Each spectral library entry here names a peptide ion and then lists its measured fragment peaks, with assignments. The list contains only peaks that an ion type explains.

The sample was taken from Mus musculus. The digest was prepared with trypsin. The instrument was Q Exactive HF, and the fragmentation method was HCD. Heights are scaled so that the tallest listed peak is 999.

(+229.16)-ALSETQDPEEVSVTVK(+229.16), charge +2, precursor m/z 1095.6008
199.11 / 25 int(PE-CO)
227.10 / 125 int(PE)
230.11 / 20 int(TQ)
230.17 / 999 cleaved tag
273.21 / 185 a1
301.21 / 488 b1
342.13 / 25 int(DPE)
345.14 / 77 int(TQD)
356.15 / 230 int(PEE)
376.28 / 528 y1
386.30 / 84 a2
414.29 / 302 b2
455.21 / 97 int(PEEV)
471.17 / 34 int(DPEE)
473.33 / 29 a3
475.34 / 204 y2
501.32 / 157 b3
576.39 / 297 y3
602.37 / 80 a4
612.35 / 29 b4-H2O
630.37 / 287 b4
675.46 / 74 y4
703.42 / 28 a5
731.41 / 113 b5
762.49 / 144 y5
859.47 / 96 b6
861.56 / 41 y6
974.50 / 509 b7
1200.59 / 25 b9
1216.70 / 80 y9
ID confidence: high

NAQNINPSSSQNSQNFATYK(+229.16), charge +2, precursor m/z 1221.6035
158.09 / 345 a2
185.09 / 60 int(PS)
186.09 / 339 b2
198.09 / 69 int(SQ-H2O)
200.10 / 139 int(AQ)
200.14 / 151 int(NI-CO)
215.11 / 57 int(QN-CO)
216.10 / 65 int(SQ)
228.13 / 242 int(NI)
230.17 / 904 cleaved tag
243.11 / 656 int(QN)
297.12 / 335 b3-NH3
314.15 / 729 b3
330.14 / 61 int(SQN)
356.19 / 91 int(QNI)
376.28 / 999 y1
400.19 / 57 a4
411.16 / 306 b4-NH3
428.19 / 389 b4
487.21 / 52 int(PSSSQ)
524.25 / 216 b5-NH3
539.34 / 685 y2
541.27 / 243 b5
601.26 / 86 int(PSSSQN)
640.39 / 716 y3
711.42 / 518 y4
858.49 / 389 y5
972.54 / 267 y6
1100.59 / 51 y7
ID confidence: high